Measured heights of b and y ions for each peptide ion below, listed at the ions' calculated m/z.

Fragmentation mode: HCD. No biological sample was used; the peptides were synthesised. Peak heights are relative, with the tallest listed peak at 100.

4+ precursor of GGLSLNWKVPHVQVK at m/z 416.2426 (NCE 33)
115.050:17 b(2)
147.113:13 y(1)
228.134:17 b(3)
237.158:1 y(4)²⁺
246.181:13 y(2)
305.687:8 y(5)²⁺
354.214:22 y(6)²⁺
374.240:13 y(3)
403.748:5 y(7)²⁺
412.240:5 y(10)³⁺
428.250:1 b(5)
449.935:5 y(11)³⁺
467.795:11 y(8)²⁺
473.308:22 y(4)
478.945:13 y(12)³⁺
516.640:1 y(13)³⁺
560.835:16 y(9)²⁺
595.327:6 b(11)²⁺
610.367:17 y(5)
617.856:28 y(10)²⁺
644.862:1 b(12)²⁺
674.398:2 y(11)²⁺
707.420:100 y(6)
708.891:1 b(13)²⁺
717.914:4 y(12)²⁺
806.488:31 y(7)
934.583:16 y(8)
1120.663:2 y(9)
1234.705:1 y(10)

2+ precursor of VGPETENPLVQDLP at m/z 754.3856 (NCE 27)
116.071:100 y(1)
229.155:26 y(2)
472.240:8 y(4)
484.240:7 b(5)
613.283:11 b(6)
727.326:41 b(7)
824.378:6 b(8)
937.463:59 b(9)
1036.531:99 b(10)
1164.589:7 b(11)
1279.616:98 b(12)
1392.701:31 b(13)

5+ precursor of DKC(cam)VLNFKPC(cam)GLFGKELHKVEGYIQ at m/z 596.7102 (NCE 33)
147.076:100 y(1)
244.129:15 b(2)
260.160:10 y(2)
404.160:13 b(3)
503.228:10 b(4)
551.789:1 b(9)²⁺
608.322:1 y(10)²⁺
616.312:6 b(5)
631.983:1 b(16)³⁺
660.315:2 b(11)²⁺
700.880:1 y(12)²⁺
708.356:1 y(6)
715.364:3 b(18)³⁺
716.857:2 b(12)²⁺
730.355:2 b(6)
758.062:1 b(19)³⁺
774.414:2 y(13)²⁺
790.392:1 b(13)²⁺
791.085:2 b(20)³⁺
826.438:4 y(21)³⁺
834.099:1 b(21)³⁺
836.451:1 y(7)
877.424:3 b(7)
907.461:7 b(23)³⁺
1005.519:1 b(8)
1072.543:1 b(18)²⁺
1239.154:1 y(21)²⁺
1288.688:1 y(22)²⁺

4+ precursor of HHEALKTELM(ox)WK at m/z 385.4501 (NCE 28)
138.066:33 b(2)²⁺
147.113:50 y(1)
159.073:11 b(4)³⁺
202.587:20 b(3)²⁺
238.106:25 b(4)²⁺
275.125:100 b(2)
297.159:7 y(4)²⁺
316.163:18 b(8)³⁺
333.192:49 y(2)
358.696:15 b(6)²⁺
379.211:8 y(9)³⁺
404.168:27 b(3)
409.219:13 b(7)²⁺
473.741:35 b(8)²⁺
475.205:20 b(4)
476.252:16 y(7)²⁺
480.228:56 y(3)
530.283:27 b(9)²⁺
532.794:11 y(8)²⁺
568.313:15 y(9)²⁺
588.289:32 b(5)
593.312:29 y(4)
603.800:6 b(10)²⁺
716.384:7 b(6)
722.354:9 y(5)
823.402:24 y(6)
951.497:5 y(7)

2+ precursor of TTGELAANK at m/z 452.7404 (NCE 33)
147.113:66 y(1)
203.103:31 b(2)
261.156:34 y(2)
332.193:31 y(3)
403.230:37 y(4)
516.314:27 y(5)
702.378:100 y(7)

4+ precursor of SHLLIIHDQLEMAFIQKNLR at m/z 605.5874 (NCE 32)
175.119:10 y(1)
225.098:100 b(2)
288.203:6 y(2)
329.703:4 y(5)²⁺
338.182:32 b(3)
386.245:5 y(6)²⁺
402.246:17 y(3)
451.266:16 b(4)
459.780:10 y(7)²⁺
465.264:8 b(8)²⁺
495.298:5 y(8)²⁺
529.293:15 b(9)²⁺
530.341:37 y(4)
550.289:3 b(14)³⁺
560.818:9 y(9)²⁺
564.350:17 b(5)
581.638:21 y(14)³⁺
585.835:13 b(10)²⁺
619.333:13 y(15)³⁺
625.340:9 y(10)²⁺
650.356:67 b(11)²⁺
657.028:9 y(16)³⁺
658.399:65 y(5)
677.434:7 b(6)
681.882:7 y(11)²⁺
694.722:16 y(17)³⁺
715.877:24 b(12)²⁺
732.417:35 y(18)³⁺
745.911:8 y(12)²⁺
751.395:28 b(13)²⁺
771.484:22 y(6)
803.424:24 y(13)²⁺
871.954:26 y(14)²⁺
918.552:17 y(7)
928.496:7 y(15)²⁺
929.520:9 b(8)
989.589:12 y(8)
1120.630:6 y(9)
1249.672:6 y(10)